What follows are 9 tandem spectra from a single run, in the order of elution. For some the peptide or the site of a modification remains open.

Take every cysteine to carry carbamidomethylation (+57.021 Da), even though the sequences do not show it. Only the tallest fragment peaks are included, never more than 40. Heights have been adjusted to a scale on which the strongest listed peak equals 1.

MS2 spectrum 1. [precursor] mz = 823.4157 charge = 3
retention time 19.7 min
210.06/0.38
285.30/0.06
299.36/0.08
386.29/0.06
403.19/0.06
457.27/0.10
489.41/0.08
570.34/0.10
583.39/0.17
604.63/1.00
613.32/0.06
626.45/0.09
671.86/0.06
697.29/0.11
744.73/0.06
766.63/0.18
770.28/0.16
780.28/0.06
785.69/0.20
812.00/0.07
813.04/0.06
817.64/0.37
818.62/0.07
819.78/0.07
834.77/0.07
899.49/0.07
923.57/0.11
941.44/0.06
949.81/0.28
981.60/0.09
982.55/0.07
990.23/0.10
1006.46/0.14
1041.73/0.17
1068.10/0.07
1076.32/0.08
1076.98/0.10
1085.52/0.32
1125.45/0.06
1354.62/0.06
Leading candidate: IGKSALTEEGKNN(+0.98)GSTEFDLTQK (prob. 0.70); IGKSALTEEGKN(+0.98)NGSTEFDLTQK (prob. 0.15); none of these (prob. 0.15)
Fragment ions (best match):
210.06/0.38 [unassigned]
285.30/0.06 [unassigned]
299.36/0.08 [b3]
386.29/0.06 [b4]
403.19/0.06 [unassigned]
457.27/0.10 [b5]
489.41/0.08 [y4]
570.34/0.10 [b6]
583.39/0.17 [unassigned]
604.63/1.00 [y5]
613.32/0.06 [unassigned]
626.45/0.09 [unassigned]
671.86/0.06 [unassigned]
697.29/0.11 [unassigned]
744.73/0.06 [b15^2]
766.63/0.18 [unassigned]
770.28/0.16 [y14^2]
780.28/0.06 [unassigned]
785.69/0.20 [unassigned]
812.00/0.07 [unassigned]
813.04/0.06 [unassigned]
817.64/0.37 [precursor-18^3]
818.62/0.07 [unassigned]
819.78/0.07 [unassigned]
834.77/0.07 [unassigned]
899.49/0.07 [y16^2]
923.57/0.11 [unassigned]
941.44/0.06 [unassigned]
949.81/0.28 [y17^2]
981.60/0.09 [y8]
982.55/0.07 [y8 isotope]
990.23/0.10 [unassigned]
1006.46/0.14 [y18^2]
1041.73/0.17 [unassigned]
1068.10/0.07 [unassigned]
1076.32/0.08 [unassigned]
1076.98/0.10 [y20-18^2 or y20-17^2]
1085.52/0.32 [y20^2]
1125.45/0.06 [y10]
1354.62/0.06 [y12]

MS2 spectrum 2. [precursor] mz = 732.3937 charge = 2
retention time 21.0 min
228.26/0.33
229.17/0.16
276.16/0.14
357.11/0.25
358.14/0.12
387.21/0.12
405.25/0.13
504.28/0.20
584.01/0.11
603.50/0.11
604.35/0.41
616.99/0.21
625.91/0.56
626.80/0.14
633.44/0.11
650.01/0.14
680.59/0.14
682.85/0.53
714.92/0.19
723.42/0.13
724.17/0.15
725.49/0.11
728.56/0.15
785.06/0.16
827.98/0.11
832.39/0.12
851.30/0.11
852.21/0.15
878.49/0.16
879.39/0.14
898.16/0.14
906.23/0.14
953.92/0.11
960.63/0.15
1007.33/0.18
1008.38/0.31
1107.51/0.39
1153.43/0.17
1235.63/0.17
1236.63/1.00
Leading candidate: VKEVEFQVVEEK picked at isotope +1 (prob. 0.80); VKEVEFQ(+0.98)VVEEK (prob. 0.20)
Fragment ions (best match):
228.26/0.33 [b2]
229.17/0.16 [unassigned]
276.16/0.14 [y2]
357.11/0.25 [b3]
358.14/0.12 [unassigned]
387.21/0.12 [y3-18]
405.25/0.13 [y3]
504.28/0.20 [y4]
584.01/0.11 [unassigned]
603.50/0.11 [y5]
604.35/0.41 [unassigned]
616.99/0.21 [unassigned]
625.91/0.56 [unassigned]
626.80/0.14 [unassigned]
633.44/0.11 [unassigned]
650.01/0.14 [unassigned]
680.59/0.14 [unassigned]
682.85/0.53 [y11^2]
714.92/0.19 [unassigned]
723.42/0.13 [unassigned]
724.17/0.15 [unassigned]
725.49/0.11 [unassigned]
728.56/0.15 [unassigned]
785.06/0.16 [unassigned]
827.98/0.11 [unassigned]
832.39/0.12 [unassigned]
851.30/0.11 [unassigned]
852.21/0.15 [unassigned]
878.49/0.16 [y7]
879.39/0.14 [unassigned]
898.16/0.14 [unassigned]
906.23/0.14 [unassigned]
953.92/0.11 [unassigned]
960.63/0.15 [unassigned]
1007.33/0.18 [y8]
1008.38/0.31 [unassigned]
1107.51/0.39 [unassigned]
1153.43/0.17 [unassigned]
1235.63/0.17 [y10]
1236.63/1.00 [unassigned]

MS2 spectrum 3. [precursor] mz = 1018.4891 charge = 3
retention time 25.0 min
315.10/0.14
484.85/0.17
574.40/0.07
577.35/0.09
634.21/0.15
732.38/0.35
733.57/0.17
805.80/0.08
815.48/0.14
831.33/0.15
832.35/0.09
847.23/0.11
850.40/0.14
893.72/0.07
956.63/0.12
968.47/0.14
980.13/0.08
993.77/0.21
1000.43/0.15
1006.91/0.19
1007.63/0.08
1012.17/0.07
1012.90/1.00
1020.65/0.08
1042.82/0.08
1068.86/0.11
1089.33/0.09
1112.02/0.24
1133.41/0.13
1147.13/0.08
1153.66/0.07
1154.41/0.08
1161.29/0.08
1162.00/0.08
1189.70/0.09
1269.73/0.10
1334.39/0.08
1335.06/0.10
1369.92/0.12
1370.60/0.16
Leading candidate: NAEAECIELREQNNDLNAHVSALTGQR picked at isotope +1 (prob. 0.98)
Share of listed intensity explained: 46%
Fragment ions:
315.10/0.14 [b3]
484.85/0.17 [y9^2]
574.40/0.07 [y5]
577.35/0.09 [y11^2]
634.21/0.15 [unassigned]
732.38/0.35 [y7]
733.57/0.17 [y7 isotope]
805.80/0.08 [y15^2]
815.48/0.14 [unassigned]
831.33/0.15 [y8]
832.35/0.09 [y8 isotope]
847.23/0.11 [unassigned]
850.40/0.14 [unassigned]
893.72/0.07 [b15^2]
956.63/0.12 [y25^3]
968.47/0.14 [y9]
980.13/0.08 [y26^3]
993.77/0.21 [unassigned]
1000.43/0.15 [unassigned]
1006.91/0.19 [unassigned]
1007.63/0.08 [b17^2]
1012.17/0.07 [unassigned]
1012.90/1.00 [unassigned]
1020.65/0.08 [unassigned]
1042.82/0.08 [b18^2]
1068.86/0.11 [y19^2]
1089.33/0.09 [unassigned]
1112.02/0.24 [unassigned]
1133.41/0.13 [y20^2]
1147.13/0.08 [unassigned]
1153.66/0.07 [y11]
1154.41/0.08 [unassigned]
1161.29/0.08 [b20^2]
1162.00/0.08 [unassigned]
1189.70/0.09 [y21^2]
1269.73/0.10 [y22^2]
1334.39/0.08 [y23^2]
1335.06/0.10 [unassigned]
1369.92/0.12 [y24^2]
1370.60/0.16 [unassigned]

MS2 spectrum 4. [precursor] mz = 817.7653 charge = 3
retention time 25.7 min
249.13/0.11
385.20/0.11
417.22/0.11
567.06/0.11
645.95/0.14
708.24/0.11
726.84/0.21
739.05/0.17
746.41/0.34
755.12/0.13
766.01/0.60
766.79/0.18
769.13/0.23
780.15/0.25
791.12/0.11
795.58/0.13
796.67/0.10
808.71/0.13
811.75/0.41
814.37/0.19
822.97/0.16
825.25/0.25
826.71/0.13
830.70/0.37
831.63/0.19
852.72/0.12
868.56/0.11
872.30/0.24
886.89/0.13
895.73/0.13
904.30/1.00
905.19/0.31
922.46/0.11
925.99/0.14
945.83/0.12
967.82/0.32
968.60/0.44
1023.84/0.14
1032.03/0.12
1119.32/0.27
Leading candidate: ITDSVKFEPGNLAYVTGGRNVGR picked at isotope +1 (prob. 0.90)
Share of listed intensity explained: 39%
Fragment ions:
249.13/0.11 [unassigned]
385.20/0.11 [unassigned]
417.22/0.11 [b4]
567.06/0.11 [unassigned]
645.95/0.14 [y18^3]
708.24/0.11 [unassigned]
726.84/0.21 [unassigned]
739.05/0.17 [unassigned]
746.41/0.34 [y21^3]
755.12/0.13 [unassigned]
766.01/0.60 [y15^2]
766.79/0.18 [unassigned]
769.13/0.23 [unassigned]
780.15/0.25 [unassigned]
791.12/0.11 [unassigned]
795.58/0.13 [unassigned]
796.67/0.10 [unassigned]
808.71/0.13 [unassigned]
811.75/0.41 [precursor-18^3]
814.37/0.19 [unassigned]
822.97/0.16 [unassigned]
825.25/0.25 [unassigned]
826.71/0.13 [unassigned]
830.70/0.37 [y16^2]
831.63/0.19 [unassigned]
852.72/0.12 [unassigned]
868.56/0.11 [b16^2]
872.30/0.24 [unassigned]
886.89/0.13 [unassigned]
895.73/0.13 [unassigned]
904.30/1.00 [y17^2]
905.19/0.31 [unassigned]
922.46/0.11 [unassigned]
925.99/0.14 [unassigned]
945.83/0.12 [unassigned]
967.82/0.32 [y18^2]
968.60/0.44 [unassigned]
1023.84/0.14 [unassigned]
1032.03/0.12 [unassigned]
1119.32/0.27 [unassigned]

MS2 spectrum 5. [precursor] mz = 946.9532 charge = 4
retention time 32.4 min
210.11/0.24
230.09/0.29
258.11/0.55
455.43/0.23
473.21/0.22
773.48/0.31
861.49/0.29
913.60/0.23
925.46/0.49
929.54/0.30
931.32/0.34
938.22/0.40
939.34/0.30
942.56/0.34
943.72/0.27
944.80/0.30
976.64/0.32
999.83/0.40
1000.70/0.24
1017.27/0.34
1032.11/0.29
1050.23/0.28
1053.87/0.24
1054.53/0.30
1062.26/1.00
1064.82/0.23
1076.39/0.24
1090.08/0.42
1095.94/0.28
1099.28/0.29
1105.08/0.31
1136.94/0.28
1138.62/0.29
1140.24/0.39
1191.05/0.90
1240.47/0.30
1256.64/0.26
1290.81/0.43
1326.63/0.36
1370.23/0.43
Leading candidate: AWNTQGEASTSATVTTAGYEKILYDSQHPVSWER picked at isotope +1 (prob. 0.85); AWNTQGEASTSATVTTAGYEKILYDSQ(+0.98)HPVSWER (prob. 0.15)
Share of listed intensity explained: 43%
Fragment ions (best match):
210.11/0.24 [unassigned]
230.09/0.29 [a2]
258.11/0.55 [b2]
455.43/0.23 [unassigned]
473.21/0.22 [unassigned]
773.48/0.31 [y6]
861.49/0.29 [unassigned]
913.60/0.23 [y24^3]
925.46/0.49 [unassigned]
929.54/0.30 [unassigned]
931.32/0.34 [unassigned]
938.22/0.40 [unassigned]
939.34/0.30 [unassigned]
942.56/0.34 [precursor-18^4]
943.72/0.27 [unassigned]
944.80/0.30 [unassigned]
976.64/0.32 [unassigned]
999.83/0.40 [y27^3]
1000.70/0.24 [unassigned]
1017.27/0.34 [unassigned]
1032.11/0.29 [unassigned]
1050.23/0.28 [unassigned]
1053.87/0.24 [y17^2]
1054.53/0.30 [unassigned]
1062.26/1.00 [y29^3]
1064.82/0.23 [unassigned]
1076.39/0.24 [unassigned]
1090.08/0.42 [unassigned]
1095.94/0.28 [unassigned]
1099.28/0.29 [unassigned]
1105.08/0.31 [unassigned]
1136.94/0.28 [unassigned]
1138.62/0.29 [y31^3]
1140.24/0.39 [y19^2]
1191.05/0.90 [b23^2 or y20^2]
1240.47/0.30 [y10]
1256.64/0.26 [unassigned]
1290.81/0.43 [y22^2]
1326.63/0.36 [y23^2]
1370.23/0.43 [unassigned]

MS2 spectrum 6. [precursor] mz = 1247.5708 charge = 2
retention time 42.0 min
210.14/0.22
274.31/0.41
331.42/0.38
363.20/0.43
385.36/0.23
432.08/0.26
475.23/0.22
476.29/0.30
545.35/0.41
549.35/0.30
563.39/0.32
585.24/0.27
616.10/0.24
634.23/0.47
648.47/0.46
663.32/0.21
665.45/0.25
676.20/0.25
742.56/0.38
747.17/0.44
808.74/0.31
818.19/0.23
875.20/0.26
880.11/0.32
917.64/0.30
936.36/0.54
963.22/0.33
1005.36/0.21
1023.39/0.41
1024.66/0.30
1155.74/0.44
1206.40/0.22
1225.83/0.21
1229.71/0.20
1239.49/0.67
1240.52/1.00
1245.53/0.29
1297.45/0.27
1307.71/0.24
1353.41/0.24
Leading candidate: LCSDSLASFCISESGAGSDAFALK picked at isotope +1 (prob. 0.90)
Share of listed intensity explained: 35%
Fragment ions:
210.14/0.22 [unassigned]
274.31/0.41 [b2]
331.42/0.38 [y3]
363.20/0.43 [unassigned]
385.36/0.23 [unassigned]
432.08/0.26 [unassigned]
475.23/0.22 [unassigned]
476.29/0.30 [b4]
545.35/0.41 [b5-18]
549.35/0.30 [y5]
563.39/0.32 [b5]
585.24/0.27 [unassigned]
616.10/0.24 [unassigned]
634.23/0.47 [unassigned]
648.47/0.46 [unassigned]
663.32/0.21 [unassigned]
665.45/0.25 [unassigned]
676.20/0.25 [b6]
742.56/0.38 [unassigned]
747.17/0.44 [b7]
808.74/0.31 [y8]
818.19/0.23 [unassigned]
875.20/0.26 [unassigned]
880.11/0.32 [unassigned]
917.64/0.30 [unassigned]
936.36/0.54 [y10]
963.22/0.33 [unassigned]
1005.36/0.21 [unassigned]
1023.39/0.41 [y11]
1024.66/0.30 [unassigned]
1155.74/0.44 [unassigned]
1206.40/0.22 [unassigned]
1225.83/0.21 [unassigned]
1229.71/0.20 [unassigned]
1239.49/0.67 [y13]
1240.52/1.00 [unassigned]
1245.53/0.29 [unassigned]
1297.45/0.27 [unassigned]
1307.71/0.24 [unassigned]
1353.41/0.24 [unassigned]

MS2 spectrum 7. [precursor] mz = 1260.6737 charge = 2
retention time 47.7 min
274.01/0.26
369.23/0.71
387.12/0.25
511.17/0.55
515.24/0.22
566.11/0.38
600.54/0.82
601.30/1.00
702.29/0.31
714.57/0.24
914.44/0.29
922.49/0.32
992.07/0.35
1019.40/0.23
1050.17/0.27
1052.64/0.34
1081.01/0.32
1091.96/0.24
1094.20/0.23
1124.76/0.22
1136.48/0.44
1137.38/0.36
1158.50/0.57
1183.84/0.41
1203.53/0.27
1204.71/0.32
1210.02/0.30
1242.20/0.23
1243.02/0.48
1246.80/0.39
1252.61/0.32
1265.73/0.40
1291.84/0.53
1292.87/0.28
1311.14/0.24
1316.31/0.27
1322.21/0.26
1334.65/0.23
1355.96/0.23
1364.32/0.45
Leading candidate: WSLQSVNVSDISLVDYIPVKEK picked at isotope +1 (prob. 0.65); none of these (prob. 0.35)
Fragment ions:
274.01/0.26 [b2]
369.23/0.71 [b3-18]
387.12/0.25 [b3]
511.17/0.55 [unassigned]
515.24/0.22 [b4]
566.11/0.38 [unassigned]
600.54/0.82 [y5]
601.30/1.00 [unassigned]
702.29/0.31 [y12^2]
714.57/0.24 [unassigned]
914.44/0.29 [b8]
922.49/0.32 [unassigned]
992.07/0.35 [unassigned]
1019.40/0.23 [unassigned]
1050.17/0.27 [unassigned]
1052.64/0.34 [unassigned]
1081.01/0.32 [unassigned]
1091.96/0.24 [unassigned]
1094.20/0.23 [unassigned]
1124.76/0.22 [unassigned]
1136.48/0.44 [unassigned]
1137.38/0.36 [unassigned]
1158.50/0.57 [unassigned]
1183.84/0.41 [unassigned]
1203.53/0.27 [y10]
1204.71/0.32 [unassigned]
1210.02/0.30 [unassigned]
1242.20/0.23 [unassigned]
1243.02/0.48 [unassigned]
1246.80/0.39 [unassigned]
1252.61/0.32 [unassigned]
1265.73/0.40 [unassigned]
1291.84/0.53 [unassigned]
1292.87/0.28 [unassigned]
1311.14/0.24 [unassigned]
1316.31/0.27 [unassigned]
1322.21/0.26 [unassigned]
1334.65/0.23 [unassigned]
1355.96/0.23 [unassigned]
1364.32/0.45 [unassigned]

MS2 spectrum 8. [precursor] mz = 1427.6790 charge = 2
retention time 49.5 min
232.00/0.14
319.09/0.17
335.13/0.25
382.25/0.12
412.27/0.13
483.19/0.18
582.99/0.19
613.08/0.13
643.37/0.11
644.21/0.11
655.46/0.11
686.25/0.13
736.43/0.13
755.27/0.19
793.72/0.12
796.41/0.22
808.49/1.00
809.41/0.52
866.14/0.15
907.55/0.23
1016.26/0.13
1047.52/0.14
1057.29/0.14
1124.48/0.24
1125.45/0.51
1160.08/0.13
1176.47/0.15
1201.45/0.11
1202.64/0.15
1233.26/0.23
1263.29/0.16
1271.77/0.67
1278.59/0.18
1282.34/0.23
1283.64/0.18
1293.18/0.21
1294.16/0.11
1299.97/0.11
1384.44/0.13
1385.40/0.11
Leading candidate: CASIQATLNQDPVAIFGCVPTQFCR picked at isotope +1 (prob. 0.90)
Share of listed intensity explained: 43%
Fragment ions:
232.00/0.14 [b2]
319.09/0.17 [b3]
335.13/0.25 [y2]
382.25/0.12 [unassigned]
412.27/0.13 [unassigned]
483.19/0.18 [unassigned]
582.99/0.19 [unassigned]
613.08/0.13 [unassigned]
643.37/0.11 [unassigned]
644.21/0.11 [unassigned]
655.46/0.11 [unassigned]
686.25/0.13 [unassigned]
736.43/0.13 [unassigned]
755.27/0.19 [unassigned]
793.72/0.12 [unassigned]
796.41/0.22 [unassigned]
808.49/1.00 [y6]
809.41/0.52 [y6 isotope]
866.14/0.15 [unassigned]
907.55/0.23 [y7]
1016.26/0.13 [unassigned]
1047.52/0.14 [unassigned]
1057.29/0.14 [unassigned]
1124.48/0.24 [y9]
1125.45/0.51 [unassigned]
1160.08/0.13 [unassigned]
1176.47/0.15 [unassigned]
1201.45/0.11 [unassigned]
1202.64/0.15 [b11]
1233.26/0.23 [unassigned]
1263.29/0.16 [unassigned]
1271.77/0.67 [y10]
1278.59/0.18 [unassigned]
1282.34/0.23 [unassigned]
1283.64/0.18 [unassigned]
1293.18/0.21 [unassigned]
1294.16/0.11 [unassigned]
1299.97/0.11 [unassigned]
1384.44/0.13 [y11]
1385.40/0.11 [y11 isotope]

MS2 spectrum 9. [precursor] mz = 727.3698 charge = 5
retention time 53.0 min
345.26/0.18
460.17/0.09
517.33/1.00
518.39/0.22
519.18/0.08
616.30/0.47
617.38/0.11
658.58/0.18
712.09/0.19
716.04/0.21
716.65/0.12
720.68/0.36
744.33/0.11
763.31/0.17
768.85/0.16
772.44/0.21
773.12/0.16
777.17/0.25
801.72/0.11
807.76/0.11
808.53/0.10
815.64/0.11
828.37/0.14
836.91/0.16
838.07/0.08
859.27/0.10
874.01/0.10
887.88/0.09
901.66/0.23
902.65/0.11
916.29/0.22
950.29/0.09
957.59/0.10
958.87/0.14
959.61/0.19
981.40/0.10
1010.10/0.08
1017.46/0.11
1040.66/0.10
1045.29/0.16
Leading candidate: APPSQDVLKEIFNLYDEELDGKIDGTQVGDVAR picked at isotope +1 (prob. 0.98)
Share of listed intensity explained: 59%
Fragment ions:
345.26/0.18 [y3]
460.17/0.09 [y4]
517.33/1.00 [y5]
518.39/0.22 [y5 isotope]
519.18/0.08 [unassigned]
616.30/0.47 [y6]
617.38/0.11 [y6 isotope]
658.58/0.18 [unassigned]
712.09/0.19 [unassigned]
716.04/0.21 [y14^2]
716.65/0.12 [unassigned]
720.68/0.36 [b13^2]
744.33/0.11 [y7]
763.31/0.17 [unassigned]
768.85/0.16 [unassigned]
772.44/0.21 [y15^2]
773.12/0.16 [unassigned]
777.17/0.25 [b14^2]
801.72/0.11 [unassigned]
807.76/0.11 [unassigned]
808.53/0.10 [unassigned]
815.64/0.11 [unassigned]
828.37/0.14 [unassigned]
836.91/0.16 [y16^2]
838.07/0.08 [unassigned]
859.27/0.10 [unassigned]
874.01/0.10 [unassigned]
887.88/0.09 [unassigned]
901.66/0.23 [y17^2]
902.65/0.11 [unassigned]
916.29/0.22 [unassigned]
950.29/0.09 [unassigned]
957.59/0.10 [unassigned]
958.87/0.14 [y18^2]
959.61/0.19 [unassigned]
981.40/0.10 [unassigned]
1010.10/0.08 [unassigned]
1017.46/0.11 [y10]
1040.66/0.10 [y19^2]
1045.29/0.16 [b18^2 or y28-18^3]

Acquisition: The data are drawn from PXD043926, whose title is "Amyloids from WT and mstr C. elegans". Taxon: Caenorhabditis elegans. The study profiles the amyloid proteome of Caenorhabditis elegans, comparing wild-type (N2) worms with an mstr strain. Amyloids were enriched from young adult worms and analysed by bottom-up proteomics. Young adult worms homogenized in NP-40 lysis buffer, Benzonase-treated; insoluble pellet washed, amyloids recovered in water washes and salted out with 200 mM NaCl; trypsin and chymotrypsin digestion; Orbitrap Fusion Lumos LC-MS/MS. Sample conditions: strain: N2; genotype: wild type; material: whole worms; time: young adult; extract: amyloid enrichment (water-recovered, NaCl-precipitated insoluble fraction). The proteins underwent trypsin digestion. Mass spectrometer: Orbitrap Fusion Lumos. Fragmentation method: HCD. Fragment masses are of low resolution, good to about 0.5 m/z.